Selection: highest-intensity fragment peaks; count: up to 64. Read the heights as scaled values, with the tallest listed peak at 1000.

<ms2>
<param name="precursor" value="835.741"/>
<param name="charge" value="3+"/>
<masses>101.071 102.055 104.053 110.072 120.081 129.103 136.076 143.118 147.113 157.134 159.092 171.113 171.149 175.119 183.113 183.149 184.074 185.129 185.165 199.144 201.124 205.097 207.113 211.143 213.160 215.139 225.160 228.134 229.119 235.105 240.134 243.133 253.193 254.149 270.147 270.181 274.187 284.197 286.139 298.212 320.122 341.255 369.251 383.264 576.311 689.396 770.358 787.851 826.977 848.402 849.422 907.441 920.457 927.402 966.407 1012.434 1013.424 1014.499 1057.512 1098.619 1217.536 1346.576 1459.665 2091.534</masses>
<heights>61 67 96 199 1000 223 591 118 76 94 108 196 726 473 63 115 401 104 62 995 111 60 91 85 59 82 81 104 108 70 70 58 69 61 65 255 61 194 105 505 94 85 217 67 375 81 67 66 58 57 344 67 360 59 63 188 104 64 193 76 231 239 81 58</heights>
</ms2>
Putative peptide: VVVAIGDFMNIEC(+57.02)HAC(+57.02)IGGTSVR (prob. 99%)
Monoisotopic mass: 2504.1974 Da; Bonds covered: 14 of 22; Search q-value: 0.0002; Protein's organism: Neurospora crassa; Precursor neutral mass: 2504.201 Da
Labelled peaks: 102.055 imm(E), 104.053 imm(M), 110.072 imm(H), 120.081 imm(F), 143.118 int VA-CO, 157.134 int AI-CO, 171.113 int VA, 171.149 a2, 175.119 y1, 185.129 int AI, 199.144 b2, 215.139 int IE-CO, 228.134 int NI, 243.133 int IE, 270.181 int VVA, 274.187 y2, 284.197 int VAI, 286.139 int IGD, 298.212 b3, 320.122 int GDF, 341.255 a4, 369.251 b4, 383.264 int VVAI, 576.311 y6, 689.396 y7, 849.422 y8, 920.457 y9, 1012.434 y18 2+, 1057.512 y10, 1217.536 y11, 1346.576 y12, 1459.665 y13

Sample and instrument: The sample was sourced from Neurospora crassa. Digestion was done with trypsin. The mass spectrometer used for acquisition was Q Exactive.